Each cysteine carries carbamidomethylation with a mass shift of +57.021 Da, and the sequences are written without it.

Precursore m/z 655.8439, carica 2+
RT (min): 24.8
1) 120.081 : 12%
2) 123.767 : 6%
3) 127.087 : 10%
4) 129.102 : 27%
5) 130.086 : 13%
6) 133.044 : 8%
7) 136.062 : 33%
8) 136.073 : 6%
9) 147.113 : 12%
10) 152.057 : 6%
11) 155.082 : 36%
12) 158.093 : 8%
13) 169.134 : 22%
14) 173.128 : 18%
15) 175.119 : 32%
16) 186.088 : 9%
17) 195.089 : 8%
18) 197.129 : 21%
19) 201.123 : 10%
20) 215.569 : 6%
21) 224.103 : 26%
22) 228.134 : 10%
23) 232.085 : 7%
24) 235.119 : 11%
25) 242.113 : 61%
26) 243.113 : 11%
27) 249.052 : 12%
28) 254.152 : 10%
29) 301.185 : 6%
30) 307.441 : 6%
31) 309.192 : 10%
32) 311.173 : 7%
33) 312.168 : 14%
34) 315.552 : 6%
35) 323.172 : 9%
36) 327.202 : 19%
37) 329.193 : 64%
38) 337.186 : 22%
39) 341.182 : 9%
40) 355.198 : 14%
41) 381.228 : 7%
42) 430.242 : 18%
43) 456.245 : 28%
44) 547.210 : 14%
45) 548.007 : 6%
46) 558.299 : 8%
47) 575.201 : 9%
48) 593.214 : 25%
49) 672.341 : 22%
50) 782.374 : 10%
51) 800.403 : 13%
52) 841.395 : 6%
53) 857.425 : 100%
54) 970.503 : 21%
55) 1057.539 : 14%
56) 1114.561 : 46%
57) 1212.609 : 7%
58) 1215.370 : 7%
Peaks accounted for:
y1	175.119
y3	329.193
y4	430.242
y5	558.299
y6	672.341
y7	800.403
y8	857.425
y9	970.503
y10	1057.539
y11	1114.561
b2	197.129
b3	254.152
b4	341.182
y1-17	158.093
y3-17	312.168
b4-18	323.172
a2	169.134
PG-28 internal	127.087
PG internal	155.082
SI-28 internal	173.128
GQ internal	186.088
SI internal	201.123
PGS-18 internal	224.103
PGS internal	242.113
PGSI internal	355.198
Candidate: VPGSIGQNQTPGR 0.99
Modifications: none
Calculated mass: 1309.6739 Da
Precursor mass error: -0.5 ppm
Share of listed intensity explained: 62%
Bonds covered: 10 of 12
Taxon: Proteus mirabilis
Stretches of unproven order: V1-P2, P11-G12

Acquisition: The study's record names Candida albicans and Proteus mirabilis HI4320. The protease here was trypsin. Analysis was carried out on Q Exactive HF.